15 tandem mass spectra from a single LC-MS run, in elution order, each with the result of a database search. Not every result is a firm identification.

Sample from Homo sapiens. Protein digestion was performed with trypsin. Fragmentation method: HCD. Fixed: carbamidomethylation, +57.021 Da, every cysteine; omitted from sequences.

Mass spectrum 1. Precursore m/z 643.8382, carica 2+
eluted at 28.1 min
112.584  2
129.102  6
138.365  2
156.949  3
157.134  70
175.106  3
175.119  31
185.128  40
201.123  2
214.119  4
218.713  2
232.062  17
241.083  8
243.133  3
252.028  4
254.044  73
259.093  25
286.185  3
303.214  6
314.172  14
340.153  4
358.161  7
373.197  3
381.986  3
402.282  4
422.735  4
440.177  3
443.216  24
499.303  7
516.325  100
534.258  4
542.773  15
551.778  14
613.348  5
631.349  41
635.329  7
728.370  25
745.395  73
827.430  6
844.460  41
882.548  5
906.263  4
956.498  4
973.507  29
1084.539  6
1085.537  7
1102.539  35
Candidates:
- [Carbamyl]-RNEVLDRWR (prob. 60%)
Observed mass: 1285.662 Da
Explained peaks:
175.12 y1
973.51 y7
728.37 y5-NH3
635.33 p-NH3++
956.50 y7-NH3
422.74 y6++

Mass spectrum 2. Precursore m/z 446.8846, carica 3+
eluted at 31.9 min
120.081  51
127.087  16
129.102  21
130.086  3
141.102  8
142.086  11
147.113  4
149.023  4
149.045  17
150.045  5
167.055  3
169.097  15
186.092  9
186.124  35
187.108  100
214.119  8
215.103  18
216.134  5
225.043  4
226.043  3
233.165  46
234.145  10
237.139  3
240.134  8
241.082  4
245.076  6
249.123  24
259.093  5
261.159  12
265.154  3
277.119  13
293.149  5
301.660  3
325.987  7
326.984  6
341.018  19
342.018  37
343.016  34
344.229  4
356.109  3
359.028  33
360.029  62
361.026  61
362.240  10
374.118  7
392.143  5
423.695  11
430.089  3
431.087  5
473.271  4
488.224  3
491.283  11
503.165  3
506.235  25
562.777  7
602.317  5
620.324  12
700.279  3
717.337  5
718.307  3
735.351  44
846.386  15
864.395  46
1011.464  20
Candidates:
- N[Deamidated]VIFEDEEKSK (prob. 99%)
Mods: deamidation on N1 | Monoisotopic mass: 1337.6351 Da | Protein: ADP-ribosylation factor-binding protein GGA1 (GGA1, Q9UJY5) | Taxon: Homo sapiens | Observed mass: 1337.632 Da
Explained peaks:
187.11 a2
120.08 immonium F
864.40 y7
233.17 internal IF-CO
735.35 y6
506.24 y8++
249.12 internal FE-CO
129.10 y1-H2O
1011.46 y8
215.10 b2
846.39 y7-H2O
277.12 internal FE
261.16 internal IF
620.32 y5
491.28 y4
423.70 y7-H2O++
234.15 y2
362.24 y3
562.78 y9++
374.12 internal EDE
245.08 internal ED
602.32 y5-H2O
216.13 y2-H2O
392.14 internal FED
259.09 internal EE
717.34 y6-H2O
241.08 internal EE-H2O
473.27 y4-H2O
147.11 y1
344.23 y3-H2O
503.17 internal EDEE
301.66 y5-H2O++
356.11 internal EDE-H2O
237.14 y4-H2O++
130.09 y1-NH3

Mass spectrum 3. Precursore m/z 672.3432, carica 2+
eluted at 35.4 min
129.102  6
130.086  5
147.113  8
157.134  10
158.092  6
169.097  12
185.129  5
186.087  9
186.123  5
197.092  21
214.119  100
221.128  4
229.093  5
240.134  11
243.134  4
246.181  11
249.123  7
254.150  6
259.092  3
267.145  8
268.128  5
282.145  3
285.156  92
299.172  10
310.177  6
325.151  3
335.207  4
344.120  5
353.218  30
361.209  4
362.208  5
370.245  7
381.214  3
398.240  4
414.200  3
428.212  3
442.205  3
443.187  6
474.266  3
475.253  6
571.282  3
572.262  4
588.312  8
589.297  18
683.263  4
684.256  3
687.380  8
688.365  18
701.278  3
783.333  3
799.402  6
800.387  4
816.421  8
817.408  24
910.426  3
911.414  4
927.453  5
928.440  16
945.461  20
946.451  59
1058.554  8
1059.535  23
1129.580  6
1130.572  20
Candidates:
- VNAIEEVNNN[Deamidated]VK (prob. 90%)
Mods: deamidation on N10 | Monoisotopic mass: 1342.6729 Da | Protein: ADP-ribosylation factor-binding protein GGA1 (GGA1, Q9UJY5) | Taxon: Homo sapiens | Observed mass: 1342.672 Da
Explained peaks:
214.12 b2
285.16 b3
946.45 y8
817.41 y7
1059.54 y9
197.09 b2-NH3
1130.57 y10
688.37 y6
589.30 y5
928.44 y8-H2O
246.18 y2
299.17 internal NAI
157.13 internal AI-CO
186.09 internal NA
267.15 b3-H2O
147.11 y1
370.25 a4
443.19 internal VNNN[Deamidated]
475.25 y4
129.10 y1-H2O
799.40 y7-H2O
158.09 internal NA-CO
268.13 b3-NH3
344.12 internal NNN[Deamidated]
185.13 internal AI
229.09 internal NN
186.12 a2
130.09 y1-NH3
243.13 internal IE
800.39 y7-NH3
398.24 b4
361.21 y3
259.09 internal EE
428.21 internal NAIE
381.21 b4-NH3

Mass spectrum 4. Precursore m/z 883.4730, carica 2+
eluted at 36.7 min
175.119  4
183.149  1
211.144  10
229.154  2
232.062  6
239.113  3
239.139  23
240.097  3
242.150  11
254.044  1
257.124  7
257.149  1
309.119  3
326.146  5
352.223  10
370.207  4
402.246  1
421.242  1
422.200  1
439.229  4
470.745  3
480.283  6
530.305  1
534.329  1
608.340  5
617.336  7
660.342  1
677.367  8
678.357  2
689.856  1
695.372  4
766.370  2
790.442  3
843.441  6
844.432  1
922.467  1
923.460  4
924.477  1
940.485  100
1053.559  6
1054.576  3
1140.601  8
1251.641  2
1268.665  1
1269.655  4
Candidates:
- [Acetyl]-TLLQQSLPPESQQVR (prob. 99%)
Mods: acetylation on the N-terminus | Monoisotopic mass: 1764.9370 Da | Protein: ADP-ribosylation factor-binding protein GGA1 (GGA1, Q9UJY5) | Taxon: Homo sapiens | Observed mass: 1764.931 Da
Explained peaks:
940.49 y8
239.14 b2-H2O
242.15 internal LQ
352.22 b3-H2O
211.14 internal LP
1140.60 y10
617.34 y5
257.12 internal QQ
1053.56 y9
480.28 b4-H2O
608.34 b5-H2O
695.37 b6-H2O
370.21 internal LQQ
923.46 y8-NH3
175.12 y1
470.75 y8++
229.15 a2
1251.64 y11-NH3
257.15 b2
1268.67 y11
402.25 y3
922.47 y8-H2O
530.31 y4
689.86 y12-H2O++
183.15 internal LP-CO

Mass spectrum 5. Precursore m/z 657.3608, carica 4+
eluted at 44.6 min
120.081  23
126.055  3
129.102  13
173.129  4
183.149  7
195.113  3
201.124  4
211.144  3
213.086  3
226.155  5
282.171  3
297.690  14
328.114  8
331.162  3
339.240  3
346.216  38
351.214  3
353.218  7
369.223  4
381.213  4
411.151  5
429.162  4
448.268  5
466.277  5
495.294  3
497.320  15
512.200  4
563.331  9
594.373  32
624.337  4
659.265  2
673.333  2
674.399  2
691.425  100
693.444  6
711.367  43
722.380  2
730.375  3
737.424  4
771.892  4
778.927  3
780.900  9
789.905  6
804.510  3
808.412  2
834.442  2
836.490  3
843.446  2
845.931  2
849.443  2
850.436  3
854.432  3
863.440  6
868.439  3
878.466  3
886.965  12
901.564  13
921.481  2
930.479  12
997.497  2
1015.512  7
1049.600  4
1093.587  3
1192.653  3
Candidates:
- [Gln->pyro-Glu]-QGIVKSDPKLPDDTTFPLPPPRPK (prob. 90%)
Mods: cyclisation to pyroglutamate on the N-terminus | Monoisotopic mass: 2625.4166 Da | Protein: ADP-ribosylation factor-binding protein GGA1 (GGA1, Q9UJY5) | Taxon: Homo sapiens | Observed mass: 2625.414 Da
Explained peaks:
691.43 y6
711.37 b7
346.22 y6++
594.37 y5
120.08 immonium F
497.32 y4
297.69 y5++
901.56 y8
129.10 y1-H2O
780.90 b15-H2O++
328.11 internal PDD
353.22 a4
183.15 internal LP-CO
789.91 b15++
863.44 b16++
226.16 y2-H2O
448.27 internal PPPR
1049.60 b10
381.21 b4
429.16 internal PDDT
854.43 b16-H2O++
211.14 internal LP
351.21 internal PPR
804.51 y7
339.24 internal PKL
331.16 internal KSD
213.09 internal DP
730.38 b14-H2O++
195.11 internal PP
674.40 y6-NH3

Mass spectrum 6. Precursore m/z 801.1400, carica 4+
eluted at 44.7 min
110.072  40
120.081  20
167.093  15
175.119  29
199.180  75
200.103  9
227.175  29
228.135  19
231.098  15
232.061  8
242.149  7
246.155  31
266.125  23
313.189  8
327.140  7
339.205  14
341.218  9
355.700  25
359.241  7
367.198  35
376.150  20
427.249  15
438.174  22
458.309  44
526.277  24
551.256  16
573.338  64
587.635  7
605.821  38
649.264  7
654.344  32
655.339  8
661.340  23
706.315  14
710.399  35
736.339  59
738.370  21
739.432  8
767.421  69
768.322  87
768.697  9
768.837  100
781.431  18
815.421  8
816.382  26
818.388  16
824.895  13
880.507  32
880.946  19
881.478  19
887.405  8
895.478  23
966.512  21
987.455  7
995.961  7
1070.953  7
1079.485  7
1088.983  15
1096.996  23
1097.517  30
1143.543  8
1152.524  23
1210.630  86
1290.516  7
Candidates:
- LFGHAQLIQSDDDIGDHQPFANAHDVLAR with an M+1 precursor (prob. 60%)
- LFGHAQLIQ[Deamidated]SDDDIGDHQPFANAHDVLAR (prob. 25%)
Protein: Transmembrane protein 9B (TMEM9B, Q9NQ34) | Taxon: Homo sapiens | Observed mass: 3200.531 Da (M+1 peak)
Explained peaks for the first candidate:
1210.63 b11
199.18 internal LI-CO
767.42 b7
573.34 y5
458.31 y4
110.07 immonium H
605.82 b11++
710.40 y6
880.51 b8
654.34 b6
246.16 y2
227.18 internal LI
175.12 y1
355.70 y6++
526.28 b5
895.48 y8
266.13 internal HQ
1152.52 y21-NH3++
1097.00 y20++
661.34 y12-NH3++
438.17 internal GDHQ
966.51 y9
738.37 y13++
120.08 immonium F
880.95 y16++
781.43 y7
200.10 internal AQ
313.19 internal AQL
995.96 b18++
242.15 internal QL
587.64 y16+++
987.46 b18-NH3++
359.24 y3

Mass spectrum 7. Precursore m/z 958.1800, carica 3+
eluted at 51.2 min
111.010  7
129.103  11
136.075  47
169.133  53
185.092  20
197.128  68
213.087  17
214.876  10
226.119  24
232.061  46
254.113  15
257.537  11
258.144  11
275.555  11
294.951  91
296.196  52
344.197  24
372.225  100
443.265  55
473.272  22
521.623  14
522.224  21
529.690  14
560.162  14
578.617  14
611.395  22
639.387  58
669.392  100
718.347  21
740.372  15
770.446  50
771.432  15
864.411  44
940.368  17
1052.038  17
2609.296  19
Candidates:
- PVVFPVPPPDDLTQPSSQSLTPVTPQK with an M+1 precursor (prob. 85%)
Mods: none | Monoisotopic mass: 2870.5066 Da | Protein: Transcription factor E2F5 (E2F5, Q15329) | Taxon: Homo sapiens | Observed mass: 2871.518 Da (M+1 peak)
Explained peaks:
669.39 y6
372.23 y3
197.13 b2
639.39 b6
443.27 b4
169.13 a2
296.20 b3
770.45 y7
344.20 internal VFP
226.12 internal QP
473.27 y4
611.40 a6
522.22 internal PPPDD
185.09 internal PS
213.09 internal PD
258.14 y2-NH3
129.10 y1-H2O

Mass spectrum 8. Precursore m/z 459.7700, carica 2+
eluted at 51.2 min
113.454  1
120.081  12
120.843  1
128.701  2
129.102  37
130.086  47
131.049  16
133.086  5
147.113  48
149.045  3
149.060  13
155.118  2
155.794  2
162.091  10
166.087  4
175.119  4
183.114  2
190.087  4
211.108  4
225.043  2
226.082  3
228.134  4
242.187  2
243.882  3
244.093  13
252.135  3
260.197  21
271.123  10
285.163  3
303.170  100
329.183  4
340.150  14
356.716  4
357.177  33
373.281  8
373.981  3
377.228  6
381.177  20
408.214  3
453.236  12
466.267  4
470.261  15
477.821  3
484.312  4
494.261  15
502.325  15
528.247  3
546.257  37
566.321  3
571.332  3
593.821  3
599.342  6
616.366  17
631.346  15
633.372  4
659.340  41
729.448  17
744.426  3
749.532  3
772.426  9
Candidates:
- [Acetyl]-FLNELIK (prob. 70%)
- [Acetyl]-FLNELLK (prob. 30%)
Observed mass: 917.525 Da
Explained peaks for the first candidate:
303.17 b2
147.11 y1
130.09 y1-NH3
659.34 b5
129.10 y1-H2O
546.26 b4
357.18 internal LNE
260.20 y2
616.37 y5
729.45 y6
502.33 y4
631.35 a5
470.26 internal LNEL
244.09 internal NE
120.08 immonium F
162.09 a1
772.43 b6
373.28 y3
599.34 y5-NH3
484.31 y4-H2O
228.13 internal LN
356.72 y6-NH3++
190.09 b1
744.43 a6
226.08 internal NE-H2O
285.16 b2-H2O
528.25 b4-H2O
242.19 y2-H2O

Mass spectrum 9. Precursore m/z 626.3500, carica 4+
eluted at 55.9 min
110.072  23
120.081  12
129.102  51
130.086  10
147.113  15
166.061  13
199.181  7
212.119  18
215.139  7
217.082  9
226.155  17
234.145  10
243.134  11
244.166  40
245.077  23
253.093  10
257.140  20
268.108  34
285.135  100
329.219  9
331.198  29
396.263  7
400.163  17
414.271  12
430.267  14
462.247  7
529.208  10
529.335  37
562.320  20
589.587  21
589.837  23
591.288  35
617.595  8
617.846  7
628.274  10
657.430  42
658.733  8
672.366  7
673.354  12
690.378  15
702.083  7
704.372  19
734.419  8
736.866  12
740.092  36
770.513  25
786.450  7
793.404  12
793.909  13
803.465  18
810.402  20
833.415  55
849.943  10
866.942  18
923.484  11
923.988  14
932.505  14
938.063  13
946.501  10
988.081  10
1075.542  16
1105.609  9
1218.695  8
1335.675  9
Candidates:
- FHDEVGKFRFLNELIKVVSPK (prob. 99%)
Mods: none | Monoisotopic mass: 2501.3795 Da | Protein: ADP-ribosylation factor-binding protein GGA1 (GGA1, Q9UJY5) | Taxon: Homo sapiens | Observed mass: 2501.371 Da
Explained peaks:
285.14 b2
129.10 y1-H2O
657.43 y6
244.17 y2
529.34 y5
740.09 y19+++
331.20 y3
770.51 y7
110.07 immonium H
245.08 internal DE
589.84 y20++++ isotope
589.59 y20++++
810.40 b13++
257.14 a2
866.94 b14++
226.16 y2-H2O
400.16 b3
147.11 y1
430.27 y4
923.99 b15++ isotope
938.06 y16++
414.27 internal KVVS
120.08 immonium F
923.48 b15++
243.13 internal EL
253.09 internal HD
130.09 y1-NH3
529.21 b4
628.27 b5
329.22 y6++
217.08 internal DE-CO
658.73 y17+++
215.14 internal EL-CO

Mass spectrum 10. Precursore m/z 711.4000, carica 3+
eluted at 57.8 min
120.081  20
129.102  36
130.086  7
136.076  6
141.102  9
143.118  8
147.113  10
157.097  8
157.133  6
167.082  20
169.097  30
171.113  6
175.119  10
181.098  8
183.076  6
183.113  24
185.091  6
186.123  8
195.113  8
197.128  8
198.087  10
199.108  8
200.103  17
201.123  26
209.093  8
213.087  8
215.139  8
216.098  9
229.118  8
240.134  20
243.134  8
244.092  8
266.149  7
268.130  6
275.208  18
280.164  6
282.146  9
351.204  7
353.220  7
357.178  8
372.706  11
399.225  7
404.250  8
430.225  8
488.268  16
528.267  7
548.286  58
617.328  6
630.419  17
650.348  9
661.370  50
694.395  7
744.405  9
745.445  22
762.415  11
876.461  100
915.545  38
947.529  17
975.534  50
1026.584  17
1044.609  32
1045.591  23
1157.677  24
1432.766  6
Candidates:
- RIYDITNVLEGIDLIEKK (prob. 99%)
Mods: none | Monoisotopic mass: 2131.1889 Da | Protein: Transcription factor E2F5 (E2F5, Q15329) | Taxon: Homo sapiens | Observed mass: 2131.178 Da
Explained peaks:
876.46 b7
548.29 b4
975.53 b8
661.37 b5
915.55 y8
129.10 y1-H2O
1044.61 y9
201.12 internal DI-CO
1157.68 y10
745.45 y6
275.21 y2
1026.58 y9-H2O
630.42 y5
947.53 a8
488.27 b8++
372.71 b6-H2O++
762.42 b6
147.11 y1
198.09 internal TN-H2O
744.41 b6-H2O
216.10 internal TN
215.14 internal IT
404.25 y3
430.23 b7-NH3++
243.13 internal LE
197.13 internal IT-H2O
229.12 internal DI
143.12 internal GI-CO
399.23 internal VLEG
130.09 y1-NH3
694.40 b12++
136.08 immonium Y
171.11 internal GI

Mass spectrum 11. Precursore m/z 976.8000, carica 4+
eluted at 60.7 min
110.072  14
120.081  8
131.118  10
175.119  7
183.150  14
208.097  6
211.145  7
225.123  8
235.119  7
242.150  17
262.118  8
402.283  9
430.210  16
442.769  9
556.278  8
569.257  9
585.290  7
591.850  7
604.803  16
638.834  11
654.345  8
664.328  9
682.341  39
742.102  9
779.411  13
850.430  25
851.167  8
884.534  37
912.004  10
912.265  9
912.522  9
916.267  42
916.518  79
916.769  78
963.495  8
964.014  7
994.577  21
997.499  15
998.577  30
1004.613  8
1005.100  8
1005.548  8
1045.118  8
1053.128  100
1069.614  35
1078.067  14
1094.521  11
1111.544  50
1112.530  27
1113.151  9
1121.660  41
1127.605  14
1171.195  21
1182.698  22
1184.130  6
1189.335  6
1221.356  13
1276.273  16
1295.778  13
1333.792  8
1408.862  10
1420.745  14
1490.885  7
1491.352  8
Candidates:
- LQPPSGTELPAFN[Deamidated]PIVHPSAITQVLLLANPQKEKVR (prob. 55%)
- LQPPSGTELPAFNPIVHPSAITQVLLLANPQKEKVR with an M+1 precursor (prob. 35%)
Protein: ADP-ribosylation factor-binding protein GGA1 (GGA1, Q9UJY5) | Taxon: Homo sapiens | Observed mass: 3903.171 Da
Explained peaks for the first candidate:
1053.13 y19++
916.52 y34++++
916.77 y34++++ isotope
1121.66 y20++
884.53 y7
1069.61 y9
998.58 y8
1182.70 y10
1171.20 y21++
994.58 y27+++
242.15 b2
1276.27 y23++
183.15 internal LP-CO
110.07 immonium H
1295.78 y11
1408.86 y12
569.26 internal PPSGTE
402.28 y3
1113.15 y20-NH3++
664.33 b7-NH3
442.77 y7++
1491.35 y27++
120.08 immonium F
225.12 b2-NH3
1004.61 y18++
851.17 y23+++
591.85 y10++
211.15 internal LP
175.12 y1
235.12 internal HP
585.29 internal PSGTEL
1189.34 y33+++

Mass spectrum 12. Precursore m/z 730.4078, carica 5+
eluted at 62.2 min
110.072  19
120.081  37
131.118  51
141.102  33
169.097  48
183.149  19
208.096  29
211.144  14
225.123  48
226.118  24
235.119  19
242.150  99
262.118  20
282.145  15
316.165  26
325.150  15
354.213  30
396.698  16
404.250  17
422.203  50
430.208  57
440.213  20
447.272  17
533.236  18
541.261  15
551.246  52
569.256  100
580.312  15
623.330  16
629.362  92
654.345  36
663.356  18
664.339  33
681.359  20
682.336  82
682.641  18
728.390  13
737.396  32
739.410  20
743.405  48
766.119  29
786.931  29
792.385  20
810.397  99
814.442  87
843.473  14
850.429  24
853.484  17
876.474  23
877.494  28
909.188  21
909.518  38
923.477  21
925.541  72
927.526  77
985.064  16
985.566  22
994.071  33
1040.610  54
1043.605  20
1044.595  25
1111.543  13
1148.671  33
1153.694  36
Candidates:
- LQPPSGTELPAFNPIVHPSAITQVLLLANPQKEK (prob. 90%)
Mods: none | Monoisotopic mass: 3647.0087 Da | Protein: ADP-ribosylation factor-binding protein GGA1 (GGA1, Q9UJY5) | Taxon: Homo sapiens | Observed mass: 3647.003 Da
Explained peaks:
569.26 internal PPSGTE
810.40 b8
242.15 b2
629.36 y5
814.44 y7
927.53 y8
925.54 y17++
430.21 internal PAFN
1040.61 y9
743.41 y6
169.10 internal PA
225.12 b2-NH3
909.52 y8-H2O
120.08 immonium F
1153.69 y10
994.07 y18++
141.10 internal PA-CO
1148.67 y21++
354.21 internal PQK
766.12 y21+++
316.17 internal PAF
226.12 internal QP
985.57 y18-NH3++
923.48 b9
909.19 y25+++
792.39 b8-H2O
262.12 internal FN
681.36 b7
440.21 internal PPSGT
1043.61 y19++
110.07 immonium H
235.12 internal HP
183.15 internal LP-CO
447.27 internal PIVH
404.25 y3
985.06 y18-H2O++
282.15 internal PPS
580.31 b6
211.14 internal LP

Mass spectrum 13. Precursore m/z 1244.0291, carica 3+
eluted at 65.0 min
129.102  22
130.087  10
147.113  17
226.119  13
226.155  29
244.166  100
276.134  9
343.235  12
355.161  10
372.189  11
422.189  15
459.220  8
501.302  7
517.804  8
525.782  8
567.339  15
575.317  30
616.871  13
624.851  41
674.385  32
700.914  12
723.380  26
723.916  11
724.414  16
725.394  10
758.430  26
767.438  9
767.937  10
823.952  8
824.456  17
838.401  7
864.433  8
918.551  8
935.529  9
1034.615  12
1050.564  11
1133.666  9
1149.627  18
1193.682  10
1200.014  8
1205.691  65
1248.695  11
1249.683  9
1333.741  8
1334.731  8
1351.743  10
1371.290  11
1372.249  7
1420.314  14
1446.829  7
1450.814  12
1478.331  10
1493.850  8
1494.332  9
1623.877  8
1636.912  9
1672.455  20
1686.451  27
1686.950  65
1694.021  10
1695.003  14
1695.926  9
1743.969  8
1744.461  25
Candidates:
- DPLPGRSDVLVVVVSMLSTAPQPIRNIVFQSAVPK (prob. 90%)
Mods: none | Monoisotopic mass: 3729.0651 Da | Protein: ADP-ribosylation factor-binding protein GGA1 (GGA1, Q9UJY5) | Taxon: Homo sapiens | Observed mass: 3729.065 Da
Explained peaks:
244.17 y2
1205.69 y34+++
624.85 b12++
674.39 b13++
575.32 b11++
226.16 y2-H2O
723.38 b7
1744.46 b33++ isotope
129.10 y1-H2O
1149.63 b11
147.11 y1
724.41 b14++ isotope
226.12 internal PQ
343.24 y3
723.92 b14++
1248.70 b12
1050.56 b10
130.09 y1-NH3
767.94 b15++ isotope
276.13 internal FQ
767.44 b15++
525.78 b10++
823.95 b16-H2O++
1743.97 b33++
1446.83 b14
838.40 b8
501.30 y5

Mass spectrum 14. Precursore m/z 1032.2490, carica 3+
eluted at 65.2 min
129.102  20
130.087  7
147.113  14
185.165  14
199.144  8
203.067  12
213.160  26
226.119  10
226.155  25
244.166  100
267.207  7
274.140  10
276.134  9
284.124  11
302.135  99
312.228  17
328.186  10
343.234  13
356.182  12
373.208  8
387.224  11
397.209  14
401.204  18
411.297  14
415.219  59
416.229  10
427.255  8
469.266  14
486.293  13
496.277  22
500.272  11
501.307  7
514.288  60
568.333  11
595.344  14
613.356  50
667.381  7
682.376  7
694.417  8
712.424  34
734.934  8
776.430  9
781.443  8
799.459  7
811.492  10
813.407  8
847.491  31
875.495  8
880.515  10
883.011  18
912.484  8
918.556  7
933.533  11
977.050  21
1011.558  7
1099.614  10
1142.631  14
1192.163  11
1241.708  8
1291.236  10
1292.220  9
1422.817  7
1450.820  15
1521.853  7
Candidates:
- SDVLVVVVSMLSTAPQPIRNIVFQSAVPK (prob. 99%)
Mods: none | Monoisotopic mass: 3093.7260 Da | Protein: ADP-ribosylation factor-binding protein GGA1 (GGA1, Q9UJY5) | Taxon: Homo sapiens | Observed mass: 3093.725 Da
Explained peaks:
244.17 y2
302.14 b3
514.29 b5
415.22 b4
613.36 b6
712.42 b7
847.49 y15++
213.16 internal VL
226.16 y2-H2O
496.28 b5-H2O
977.05 y18++
129.10 y1-H2O
883.01 y16++
312.23 internal VLV
185.17 internal VL-CO
147.11 y1
397.21 b4-H2O
595.34 b6-H2O
411.30 internal VLVV
343.23 y3
486.29 a5
203.07 b2
1192.16 y22++
387.22 a4
284.12 b3-H2O
933.53 y17++
811.49 b8
226.12 internal PQ
880.52 b9-H2O
274.14 a3
1291.24 y24++
328.19 internal DVL
776.43 y7
276.13 internal FQ
427.26 internal DVLV
199.14 internal VV
875.50 y8
694.42 b7-H2O
1241.71 y23++
373.21 internal LSTA
734.93 y13++
1011.56 b10-H2O
130.09 y1-NH3
501.31 y5

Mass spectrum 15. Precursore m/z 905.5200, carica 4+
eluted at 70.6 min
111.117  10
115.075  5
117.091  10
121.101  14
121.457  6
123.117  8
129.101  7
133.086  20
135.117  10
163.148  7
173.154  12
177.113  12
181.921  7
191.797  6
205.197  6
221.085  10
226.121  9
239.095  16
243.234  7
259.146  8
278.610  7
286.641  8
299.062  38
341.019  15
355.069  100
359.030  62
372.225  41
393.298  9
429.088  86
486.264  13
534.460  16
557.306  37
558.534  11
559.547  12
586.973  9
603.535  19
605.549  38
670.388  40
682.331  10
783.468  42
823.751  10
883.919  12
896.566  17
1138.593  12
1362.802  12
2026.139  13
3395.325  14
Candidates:
- VKLQPPSGTELPAFNPIVHPSAITQVLLLANPQK with an M+1 precursor (prob. 60%)
Observed mass: 3618.051 Da (M+1 peak)
Explained peaks:
783.47 y7
372.23 y3
670.39 y6
557.31 y5
896.57 y8
2026.14 b19
486.26 y4
129.10 y1-H2O